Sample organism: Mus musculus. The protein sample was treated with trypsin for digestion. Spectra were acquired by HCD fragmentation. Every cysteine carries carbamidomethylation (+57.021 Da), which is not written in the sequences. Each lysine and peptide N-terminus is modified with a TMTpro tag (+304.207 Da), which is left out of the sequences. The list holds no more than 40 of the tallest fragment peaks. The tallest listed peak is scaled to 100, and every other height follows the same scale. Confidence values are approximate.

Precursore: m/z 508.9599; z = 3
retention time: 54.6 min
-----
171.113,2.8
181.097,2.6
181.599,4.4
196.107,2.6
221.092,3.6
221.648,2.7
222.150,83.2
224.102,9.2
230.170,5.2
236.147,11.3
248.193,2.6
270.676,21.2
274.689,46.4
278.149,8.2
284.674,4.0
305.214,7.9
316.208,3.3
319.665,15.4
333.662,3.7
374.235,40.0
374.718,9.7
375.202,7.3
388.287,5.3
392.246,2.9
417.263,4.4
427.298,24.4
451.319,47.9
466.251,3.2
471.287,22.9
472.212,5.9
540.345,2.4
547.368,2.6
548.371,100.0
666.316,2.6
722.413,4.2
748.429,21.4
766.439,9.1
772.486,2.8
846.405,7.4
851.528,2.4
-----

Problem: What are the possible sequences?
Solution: S(ph)PPPTLPK
Conf.: 0.99

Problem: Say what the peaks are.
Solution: y2^2 = 274.689 | intact tag = 305.214 | y1 = 451.319 | b2-98 = 471.287 | b1 = 472.212 | y2 = 548.371 | b3 = 666.316 | b5-98 = 766.439 | b5-18 = 846.405

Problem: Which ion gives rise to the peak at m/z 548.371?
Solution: m/z 548.371 is identified as y2, representing the last 2 residues (PK), charge 1+.

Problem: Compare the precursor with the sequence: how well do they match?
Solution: Referenced to the computed m/z of 508.9609, the error is -2.0 ppm.